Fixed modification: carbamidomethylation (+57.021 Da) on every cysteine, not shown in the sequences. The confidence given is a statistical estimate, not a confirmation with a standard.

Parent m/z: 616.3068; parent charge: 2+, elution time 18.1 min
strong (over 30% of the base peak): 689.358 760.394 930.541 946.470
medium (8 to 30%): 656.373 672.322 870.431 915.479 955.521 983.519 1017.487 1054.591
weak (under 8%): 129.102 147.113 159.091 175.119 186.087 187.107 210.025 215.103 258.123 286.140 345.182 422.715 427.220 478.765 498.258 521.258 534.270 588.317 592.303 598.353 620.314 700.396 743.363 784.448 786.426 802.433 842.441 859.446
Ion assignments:
Imm-W	159.091
y1	175.119
a2	187.107
b2	215.103
int AW	258.123
b3	286.140
y7^2+	345.182
y6	592.303
y7	689.358
y8-NH3	743.363
y8	760.394
y9	946.470
Proposed peptide: DVAWAPASGTTR
Confidence in the match: high, 99%
Not ruled out: none close
Mods: none
Elemental formula: C53H82N16O18
Monoisotopic mass: 1230.5993 Da
Precursor error: -0.2 ppm
Share of listed intensity explained: 51%

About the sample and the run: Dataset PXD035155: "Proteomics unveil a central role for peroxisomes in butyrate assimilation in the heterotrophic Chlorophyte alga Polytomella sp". In terms of species, the sample is from Polytomella sp. SAG 198.80. Sample conditions: strain: SAG 198.80; material: cells; medium: HBP medium with butyrate (1 gC/L); time: exponential growth phase. Digestion was done with trypsin. Acquisition was done on Q Exactive HF.